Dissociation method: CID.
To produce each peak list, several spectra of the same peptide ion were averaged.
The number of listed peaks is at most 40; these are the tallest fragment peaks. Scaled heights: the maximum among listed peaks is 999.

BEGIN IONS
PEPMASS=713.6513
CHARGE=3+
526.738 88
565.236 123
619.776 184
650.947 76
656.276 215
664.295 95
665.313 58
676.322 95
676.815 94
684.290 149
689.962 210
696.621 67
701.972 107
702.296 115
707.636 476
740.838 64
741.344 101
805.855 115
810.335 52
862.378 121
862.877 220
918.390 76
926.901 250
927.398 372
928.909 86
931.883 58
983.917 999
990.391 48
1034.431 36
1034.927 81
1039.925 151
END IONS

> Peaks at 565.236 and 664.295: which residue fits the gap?
The two peaks differ by 99.059; this matches valine (V), residue mass 99.068.

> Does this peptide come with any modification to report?
No, nothing to report.

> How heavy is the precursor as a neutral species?
Result 2137.932 Da; calc: (m/z − 1.00728) × 3.

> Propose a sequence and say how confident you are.
ATNENEEIADKEMVTDSDK
Posterior probability: 0.99

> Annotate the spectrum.
565.24 is y5 | 664.30 is y6 | 526.74 is y9 2+ | 619.78 is y11 2+ | 676.32 is y12 2+ | 740.84 is y13 2+ | 862.38 is y15 2+ | 926.90 is y16 2+ | 983.92 is y17 2+ | 656.28 is y17 3+ | 1034.43 is y18 2+ | 689.96 is y18 3+ | 918.39 is y16-NH3 2+ | 707.64 is parent-H2O 3+ | 676.82 is y12 2+ isotope | 741.34 is y13 2+ isotope | 862.88 is y15 2+ isotope | 927.40 is y16 2+ isotope | 1034.93 is y18 2+ isotope